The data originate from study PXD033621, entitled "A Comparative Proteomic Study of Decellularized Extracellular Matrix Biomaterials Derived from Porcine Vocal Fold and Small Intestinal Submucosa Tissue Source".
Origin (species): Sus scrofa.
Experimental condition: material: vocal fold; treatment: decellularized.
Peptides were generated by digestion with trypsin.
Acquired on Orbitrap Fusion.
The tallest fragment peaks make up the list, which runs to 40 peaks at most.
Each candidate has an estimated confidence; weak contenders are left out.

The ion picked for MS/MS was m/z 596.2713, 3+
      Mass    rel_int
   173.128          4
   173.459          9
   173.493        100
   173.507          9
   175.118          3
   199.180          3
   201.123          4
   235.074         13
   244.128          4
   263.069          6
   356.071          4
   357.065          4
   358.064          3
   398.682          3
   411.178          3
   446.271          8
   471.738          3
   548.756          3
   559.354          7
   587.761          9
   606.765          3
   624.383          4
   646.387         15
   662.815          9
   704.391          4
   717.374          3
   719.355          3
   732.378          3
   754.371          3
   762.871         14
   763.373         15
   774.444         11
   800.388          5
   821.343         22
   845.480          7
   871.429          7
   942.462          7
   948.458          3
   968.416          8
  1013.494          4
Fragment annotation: y7 = 821.343; y13++ iso1 = 763.373; y13++ = 762.871; a2 = 235.074; y11++ = 662.815; y8 = 968.416; b2 = 263.069; y7++ = 411.178; y1 = 175.118; y12++ = 719.355; y9++ = 548.756; y13-NH3++ = 754.371; b8-H2O = 948.458
Putative peptide: TC[Carboxymethyl]SLLDKFPETTGC[Carboxymethyl]R (very strong)
Mods: carboxymethylation on C2 and carboxymethylation on C14; Formula: C74H119N19O28S2; Theoretical neutral mass: 1785.7913 Da; Mass error: +0.4 ppm; Intensity explained: 30%; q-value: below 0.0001; From protein: Aspartyl/asparaginyl beta-hydroxylase (ASPH, A0A8D0UPP9); Location: 692-706; Species: Sus scrofa; Neutral mass: 1785.792 Da; Residues whose order the peaks leave open: T1-C2, L5-D6, P9-C14